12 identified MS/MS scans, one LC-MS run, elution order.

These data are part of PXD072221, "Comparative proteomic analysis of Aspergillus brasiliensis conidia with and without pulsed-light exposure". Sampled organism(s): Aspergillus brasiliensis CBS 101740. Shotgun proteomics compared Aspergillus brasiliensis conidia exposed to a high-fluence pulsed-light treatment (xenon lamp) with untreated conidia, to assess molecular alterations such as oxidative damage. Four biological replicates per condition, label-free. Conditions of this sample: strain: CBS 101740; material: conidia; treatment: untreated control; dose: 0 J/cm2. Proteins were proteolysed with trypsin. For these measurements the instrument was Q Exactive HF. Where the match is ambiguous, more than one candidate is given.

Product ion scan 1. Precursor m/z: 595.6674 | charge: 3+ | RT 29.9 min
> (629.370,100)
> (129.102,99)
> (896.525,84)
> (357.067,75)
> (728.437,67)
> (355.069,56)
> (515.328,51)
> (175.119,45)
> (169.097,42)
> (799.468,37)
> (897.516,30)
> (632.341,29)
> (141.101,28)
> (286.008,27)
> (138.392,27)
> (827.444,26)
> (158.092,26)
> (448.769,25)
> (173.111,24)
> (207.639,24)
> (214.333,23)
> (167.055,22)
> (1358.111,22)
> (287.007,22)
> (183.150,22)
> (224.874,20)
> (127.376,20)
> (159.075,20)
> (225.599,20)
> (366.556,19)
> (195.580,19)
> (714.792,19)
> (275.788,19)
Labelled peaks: y(1) 175.119, y(5) 515.328, y(6) 629.370, y(7) 728.437, y(8) 799.468, y(9) 896.525, y(9) 2+ 448.769, y(1)-NH3 158.092, y(17)-H2O 2+ 827.444
Peptide matches:
#1 LKTGTESATPAVNGVIAR | very likely

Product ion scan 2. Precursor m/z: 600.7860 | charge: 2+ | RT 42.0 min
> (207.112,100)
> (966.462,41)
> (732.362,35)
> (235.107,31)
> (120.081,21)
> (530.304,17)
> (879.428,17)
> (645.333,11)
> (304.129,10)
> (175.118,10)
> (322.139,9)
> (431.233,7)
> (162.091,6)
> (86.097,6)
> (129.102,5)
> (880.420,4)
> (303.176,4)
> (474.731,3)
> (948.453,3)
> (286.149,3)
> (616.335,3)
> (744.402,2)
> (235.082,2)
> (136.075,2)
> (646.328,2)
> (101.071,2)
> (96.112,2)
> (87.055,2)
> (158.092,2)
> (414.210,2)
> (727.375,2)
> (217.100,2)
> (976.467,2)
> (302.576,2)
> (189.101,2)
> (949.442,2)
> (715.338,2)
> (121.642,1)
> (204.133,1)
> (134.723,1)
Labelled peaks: y(1) 175.118, y(2) 303.176, y(3) 431.233, y(4) 530.304, y(5) 645.333, y(6) 732.362, y(7) 879.428, y(8) 966.462, b(2) 235.107, b(3) 322.139, y(1)-NH3 158.092, y(2)-NH3 286.149, y(3)-NH3 414.210, y(6)-NH3 715.338, y(8)-H2O 948.453, y(8)-NH3 949.442, y(8)-H2O 2+ 474.731, b(3)-H2O 304.129, a(2) 207.112, imm Q 101.071, imm F 120.081
Peptide matches:
#1 SFSFSDVQQR | near certain

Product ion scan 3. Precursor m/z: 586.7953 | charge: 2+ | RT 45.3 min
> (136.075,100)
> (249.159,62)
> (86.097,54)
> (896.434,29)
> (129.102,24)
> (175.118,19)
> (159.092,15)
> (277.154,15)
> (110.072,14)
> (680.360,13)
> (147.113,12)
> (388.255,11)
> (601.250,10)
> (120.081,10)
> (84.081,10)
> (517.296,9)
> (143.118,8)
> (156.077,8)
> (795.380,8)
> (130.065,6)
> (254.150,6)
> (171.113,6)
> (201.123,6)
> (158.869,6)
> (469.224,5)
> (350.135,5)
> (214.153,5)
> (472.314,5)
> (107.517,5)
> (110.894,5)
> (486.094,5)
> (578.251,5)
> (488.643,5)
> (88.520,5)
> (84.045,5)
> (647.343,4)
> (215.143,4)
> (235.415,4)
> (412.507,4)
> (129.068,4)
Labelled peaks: y(1) 147.113, y(4) 388.255, y(5) 517.296, y(6) 680.360, y(7) 795.380, y(8) 896.434, b(2) 277.154, y(1)-H2O 129.102, y(2)-NH3 201.123, a(2) 249.159, internal GL-CO 143.118, internal GL 171.113, internal YEG 350.135, imm E-H2O 84.045, imm K-NH3 84.081, imm L/I 86.097, imm Y 136.075
Peptide matches:
#1 YLTDYEGLAK | near certain

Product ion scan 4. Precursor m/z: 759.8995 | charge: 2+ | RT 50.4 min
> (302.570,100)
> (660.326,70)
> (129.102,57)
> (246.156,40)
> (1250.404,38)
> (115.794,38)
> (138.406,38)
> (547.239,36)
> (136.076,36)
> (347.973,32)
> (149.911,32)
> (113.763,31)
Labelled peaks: y(2) 246.156, y(5) 547.239, y(6) 660.326, imm Y 136.076
Peptide matches:
#1 ILYNNQLLADDAR | very likely

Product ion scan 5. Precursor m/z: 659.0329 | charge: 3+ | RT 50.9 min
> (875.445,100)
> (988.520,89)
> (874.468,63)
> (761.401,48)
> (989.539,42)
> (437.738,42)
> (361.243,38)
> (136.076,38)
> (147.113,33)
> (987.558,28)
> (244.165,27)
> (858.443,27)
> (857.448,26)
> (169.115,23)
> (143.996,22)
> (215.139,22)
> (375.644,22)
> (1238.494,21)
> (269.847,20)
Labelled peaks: y(1) 147.113, y(3) 361.243, y(7) 761.401, y(8) 875.445, y(9) 988.520, b(8) 874.468, b(8) 2+ 437.738, b(9) 987.558, b(16) 2+ 858.443, b(8)-NH3 857.448, internal TI 215.139
Peptide matches:
#1 KVFVQGNTILNGDEVTLK | very likely

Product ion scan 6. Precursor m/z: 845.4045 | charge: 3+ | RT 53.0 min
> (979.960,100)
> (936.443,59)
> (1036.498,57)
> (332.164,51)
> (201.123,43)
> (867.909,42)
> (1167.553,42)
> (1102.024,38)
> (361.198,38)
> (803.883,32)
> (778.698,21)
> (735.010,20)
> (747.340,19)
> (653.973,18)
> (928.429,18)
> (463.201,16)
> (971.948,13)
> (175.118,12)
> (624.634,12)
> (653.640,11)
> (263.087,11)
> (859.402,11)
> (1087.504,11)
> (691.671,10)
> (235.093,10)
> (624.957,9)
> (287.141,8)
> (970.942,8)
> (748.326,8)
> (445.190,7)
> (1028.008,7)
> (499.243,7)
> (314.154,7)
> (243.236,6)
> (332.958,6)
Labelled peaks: y(1) 175.118, y(2) 361.198, y(5) 748.326, y(11) 2+ 747.340, y(12) 2+ 803.883, y(13) 2+ 867.909, y(14) 2+ 936.443, y(15) 2+ 979.960, y(16) 2+ 1036.498, y(17) 2+ 1102.024, y(18) 2+ 1167.553, y(18) 3+ 778.698, b(2) 201.123, b(3) 332.164, b(4) 463.201, b(8) 928.429, b(18) 2+ 1087.504, y(13)-NH3 2+ 859.402, y(15)-H2O 2+ 970.942, b(3)-H2O 314.154, b(4)-H2O 445.190, internal MM-CO 235.093, internal MM 263.087
Peptide matches:
#1 SIMMLSHQLSTQC[Carbamidomethyl]IREEEWR | near certain

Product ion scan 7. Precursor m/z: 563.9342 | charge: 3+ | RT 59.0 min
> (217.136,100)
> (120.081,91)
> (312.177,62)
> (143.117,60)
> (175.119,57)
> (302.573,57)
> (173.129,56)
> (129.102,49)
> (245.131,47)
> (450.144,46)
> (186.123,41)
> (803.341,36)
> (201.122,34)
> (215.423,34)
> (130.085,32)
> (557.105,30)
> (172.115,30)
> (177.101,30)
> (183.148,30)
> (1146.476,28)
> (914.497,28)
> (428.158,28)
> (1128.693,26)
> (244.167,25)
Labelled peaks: y(1) 175.119, y(2) 312.177, y(6) 803.341, y(9) 1146.476, b(2) 245.131, a(2) 217.136, imm F 120.081
Peptide matches:
#1 MLVTVDEVFDNDHR | very likely

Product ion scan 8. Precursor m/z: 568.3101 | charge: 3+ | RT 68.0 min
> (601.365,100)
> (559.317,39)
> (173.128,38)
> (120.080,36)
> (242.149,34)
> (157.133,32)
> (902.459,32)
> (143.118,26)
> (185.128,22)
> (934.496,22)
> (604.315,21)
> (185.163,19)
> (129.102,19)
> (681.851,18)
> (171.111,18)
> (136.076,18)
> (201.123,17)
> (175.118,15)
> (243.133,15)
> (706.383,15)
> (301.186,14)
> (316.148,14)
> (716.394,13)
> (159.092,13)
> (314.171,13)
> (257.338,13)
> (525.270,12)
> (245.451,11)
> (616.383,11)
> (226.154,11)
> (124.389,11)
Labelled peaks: y(5) 601.365, y(5) 2+ 301.186, y(6) 716.394, y(7) 902.459, y(8) 2+ 525.270, y(11) 2+ 681.851, b(3) 242.149, y(1)-H2O 129.102, internal ALE 314.171, imm F 120.080, imm W 159.092
Peptide matches:
#1 AGLVALEFWDPKTQK | very likely

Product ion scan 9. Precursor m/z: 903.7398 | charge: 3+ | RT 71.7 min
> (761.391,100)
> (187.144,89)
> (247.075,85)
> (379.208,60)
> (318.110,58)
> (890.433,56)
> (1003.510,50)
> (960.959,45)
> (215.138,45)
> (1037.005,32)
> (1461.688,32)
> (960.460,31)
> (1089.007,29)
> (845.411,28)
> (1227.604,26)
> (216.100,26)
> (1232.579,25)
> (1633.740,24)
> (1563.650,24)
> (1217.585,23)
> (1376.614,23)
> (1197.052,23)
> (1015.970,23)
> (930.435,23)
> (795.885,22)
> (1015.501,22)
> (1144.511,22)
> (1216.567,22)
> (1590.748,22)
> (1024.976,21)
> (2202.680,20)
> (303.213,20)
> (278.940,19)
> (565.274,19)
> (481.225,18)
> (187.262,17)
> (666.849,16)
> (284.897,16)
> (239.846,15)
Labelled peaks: y(3) 379.208, y(5) 565.274, y(7) 761.391, y(8) 890.433, y(9) 1003.510, y(11) 1227.604, y(14) 1590.748, y(14) 2+ 795.885, y(15) 2+ 845.411, y(17) 2+ 960.460, y(19) 2+ 1089.007, b(2) 247.075, b(3) 318.110, y(18)-NH3 2+ 1015.970, y(20)-NH3 2+ 1144.511, y(17) 2+ isotope 960.959
Peptide matches:
#1 MDASQEQTEVESFSHLEPVADGFR | near certain

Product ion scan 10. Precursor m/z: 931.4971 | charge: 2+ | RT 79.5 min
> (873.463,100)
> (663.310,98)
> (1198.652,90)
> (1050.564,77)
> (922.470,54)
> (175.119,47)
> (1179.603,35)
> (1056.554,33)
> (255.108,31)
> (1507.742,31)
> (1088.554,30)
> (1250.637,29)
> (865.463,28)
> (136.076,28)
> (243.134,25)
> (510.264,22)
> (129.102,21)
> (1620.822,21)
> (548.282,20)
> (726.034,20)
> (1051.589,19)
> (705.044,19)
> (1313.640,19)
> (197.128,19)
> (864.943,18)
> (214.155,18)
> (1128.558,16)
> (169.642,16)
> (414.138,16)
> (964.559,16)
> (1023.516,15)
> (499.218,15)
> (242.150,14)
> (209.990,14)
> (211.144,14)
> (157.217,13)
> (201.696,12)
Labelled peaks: y(1) 175.119, y(9) 1050.564, y(10) 1179.603, y(11) 1250.637, y(13) 1507.742, y(14) 1620.822, b(2) 242.150, a(2) 214.155, precursor-H2O 2+ 922.470, imm Y 136.076
Peptide matches:
#1 QLLEQAEPYNFILGAR | very likely

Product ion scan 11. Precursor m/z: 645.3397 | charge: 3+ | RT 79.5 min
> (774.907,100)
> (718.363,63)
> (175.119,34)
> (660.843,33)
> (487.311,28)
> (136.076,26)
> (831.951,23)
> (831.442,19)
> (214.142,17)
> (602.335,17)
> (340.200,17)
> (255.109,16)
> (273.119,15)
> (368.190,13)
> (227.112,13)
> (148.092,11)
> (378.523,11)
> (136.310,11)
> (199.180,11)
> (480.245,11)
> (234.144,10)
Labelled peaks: y(1) 175.119, y(4) 487.311, y(5) 602.335, y(11) 2+ 660.843, y(12) 2+ 718.363, y(13) 2+ 774.907, y(14) 2+ 831.442, b(4) 273.119, b(4)-H2O 255.109, b(5)-H2O 368.190, y(14) 2+ isotope 831.951
Peptide matches:
#1 GGGTLLDLEFLTDDVGRR | very likely

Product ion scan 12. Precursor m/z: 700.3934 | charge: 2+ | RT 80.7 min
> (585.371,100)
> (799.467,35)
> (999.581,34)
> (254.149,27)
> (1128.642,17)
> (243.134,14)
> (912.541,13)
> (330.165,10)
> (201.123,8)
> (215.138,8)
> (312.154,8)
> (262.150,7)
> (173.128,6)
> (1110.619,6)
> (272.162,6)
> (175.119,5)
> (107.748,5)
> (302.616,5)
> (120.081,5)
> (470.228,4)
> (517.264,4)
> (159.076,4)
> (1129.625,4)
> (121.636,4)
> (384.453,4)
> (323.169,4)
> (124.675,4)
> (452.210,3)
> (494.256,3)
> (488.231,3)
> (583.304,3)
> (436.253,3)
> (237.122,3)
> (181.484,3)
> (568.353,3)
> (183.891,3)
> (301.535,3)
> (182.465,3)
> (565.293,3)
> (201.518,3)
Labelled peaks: y(1) 175.119, y(2) 262.150, y(5) 585.371, y(7) 799.467, y(8) 912.541, y(9) 999.581, y(10) 1128.642, b(2) 159.076, b(3) 272.162, b(5) 488.231, y(5)-NH3 568.353, y(10)-H2O 1110.619, b(3)-H2O 254.149, b(5)-H2O 470.228, b(6)-H2O 583.304, internal SL-CO 173.128, internal SL 201.123, internal LE-CO 215.138, internal LE 243.134, internal VDP 312.154, internal SLE 330.165
Peptide matches:
#1 ASLESLVDPLISR | near certain